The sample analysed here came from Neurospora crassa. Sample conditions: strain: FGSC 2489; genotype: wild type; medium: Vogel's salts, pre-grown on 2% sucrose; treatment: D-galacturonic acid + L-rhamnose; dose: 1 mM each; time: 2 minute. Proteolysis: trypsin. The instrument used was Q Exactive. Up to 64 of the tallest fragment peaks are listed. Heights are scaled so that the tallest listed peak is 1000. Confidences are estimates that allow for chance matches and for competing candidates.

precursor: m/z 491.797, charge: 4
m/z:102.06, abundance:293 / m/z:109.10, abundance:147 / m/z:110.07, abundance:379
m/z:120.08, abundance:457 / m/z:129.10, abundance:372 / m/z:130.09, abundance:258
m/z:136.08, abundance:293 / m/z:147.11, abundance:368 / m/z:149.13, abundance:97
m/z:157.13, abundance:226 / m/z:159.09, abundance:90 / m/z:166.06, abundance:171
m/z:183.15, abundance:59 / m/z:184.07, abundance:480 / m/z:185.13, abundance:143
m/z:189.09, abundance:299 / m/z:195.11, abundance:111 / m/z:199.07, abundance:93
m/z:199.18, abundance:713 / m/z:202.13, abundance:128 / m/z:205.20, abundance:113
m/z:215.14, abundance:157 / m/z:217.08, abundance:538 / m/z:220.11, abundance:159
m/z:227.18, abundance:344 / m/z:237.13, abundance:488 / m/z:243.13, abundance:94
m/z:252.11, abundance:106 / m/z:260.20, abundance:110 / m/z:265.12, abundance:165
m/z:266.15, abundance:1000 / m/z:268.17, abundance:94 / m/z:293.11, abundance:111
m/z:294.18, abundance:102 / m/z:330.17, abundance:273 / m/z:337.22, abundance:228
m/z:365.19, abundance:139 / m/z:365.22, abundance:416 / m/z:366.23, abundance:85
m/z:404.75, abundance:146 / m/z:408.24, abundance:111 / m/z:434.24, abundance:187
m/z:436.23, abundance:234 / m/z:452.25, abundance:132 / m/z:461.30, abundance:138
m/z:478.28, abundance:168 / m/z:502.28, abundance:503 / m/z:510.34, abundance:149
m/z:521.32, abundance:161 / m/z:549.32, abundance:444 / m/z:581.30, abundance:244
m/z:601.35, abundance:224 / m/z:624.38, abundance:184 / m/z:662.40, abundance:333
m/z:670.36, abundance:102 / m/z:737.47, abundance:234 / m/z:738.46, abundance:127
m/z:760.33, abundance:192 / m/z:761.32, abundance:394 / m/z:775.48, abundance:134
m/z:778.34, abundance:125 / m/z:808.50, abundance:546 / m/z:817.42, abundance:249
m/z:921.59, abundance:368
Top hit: VHPPAVSEIILALNHIIK [very strong, 99%]
Chemical formula: C92H154N24O23 | Calculated mass: 1963.1619 Da | Backbone bonds with an ion: 11 of 17 | Taxon: Neurospora crassa | Observed mass: 1963.159 Da | Stretches of unproven order: V1-H2, P3-A5, S7-E8, H15-I16
Assignments: y(1) at 147.11, y(2) at 260.20, y(4) at 510.34, y(5) at 624.38, y(6) at 737.47, y(7) at 808.50, y(7)^2+ at 404.75, y(8) at 921.59, y(8)^2+ at 461.30, b(2) at 237.13, b(5) at 502.28, b(6) at 601.35, b(8) at 817.42, y(1)-H2O at 129.10, y(1)-NH3 at 130.09, b(7)-H2O at 670.36, int. PPA at 266.15, int. PAV at 268.17, int. SEI at 330.17, int. PPAV at 365.22, int. ALNH at 436.23, int. PPAVS at 452.25, int. LNHI at 478.28, int. PPAVSE at 581.30, imm(E) at 102.06, imm(H) at 110.07